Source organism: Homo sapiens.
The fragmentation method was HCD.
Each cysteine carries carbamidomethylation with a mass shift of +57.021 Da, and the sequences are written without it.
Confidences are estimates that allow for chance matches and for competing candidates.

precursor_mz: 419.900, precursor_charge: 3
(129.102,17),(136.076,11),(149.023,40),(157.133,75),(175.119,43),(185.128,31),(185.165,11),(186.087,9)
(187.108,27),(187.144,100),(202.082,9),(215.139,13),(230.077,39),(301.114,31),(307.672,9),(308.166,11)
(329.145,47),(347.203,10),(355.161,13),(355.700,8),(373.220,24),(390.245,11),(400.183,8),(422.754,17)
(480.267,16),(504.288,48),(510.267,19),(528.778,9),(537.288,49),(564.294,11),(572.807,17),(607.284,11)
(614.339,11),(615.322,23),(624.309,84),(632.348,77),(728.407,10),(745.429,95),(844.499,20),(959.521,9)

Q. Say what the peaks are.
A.
| m/z | ion |
|---|---|
| 157.133 | a2 |
| 175.119 | y1 |
| 185.128 | b2 |
| 186.087 | int AN |
| 202.082 | int NS |
| 230.077 | int ND |
| 301.114 | int AND |
| 307.672 | y5-H2O 2+ |
| 308.166 | y5-NH3 2+ |
| 329.145 | int NDV |
| 373.220 | y6 2+ |
| 390.245 | y3 |
| 400.183 | int ANDV |
| 422.754 | y7 2+ |
| 480.267 | y8 2+ |
| 504.288 | y4 |
| 528.778 | y9-NH3 2+ |
| 537.288 | y9 2+ |
| 564.294 | y10-NH3 2+ |
| 572.807 | y10 2+ |
| 614.339 | y5-H2O |
| 615.322 | y5-NH3 |
| 632.348 | y5 |
| 728.407 | y6-NH3 |
| 745.429 | y6 |
| 844.499 | y7 |
| 959.521 | y8 |

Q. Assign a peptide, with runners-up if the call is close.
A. LANDVIQNSKR
Certainty: almost certain
Alternative assignments: nothing close

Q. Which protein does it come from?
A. Regulation of nuclear pre-mRNA domain-containing protein 1B (RPRD1B, Q9NQG5), residues 62 to 72; the same sequence is also encoded elsewhere (other genes: 1).

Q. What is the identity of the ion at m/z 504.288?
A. The annotation at m/z 504.288 is y4, which stands for the last 4 residues (NSKR), charge 1+.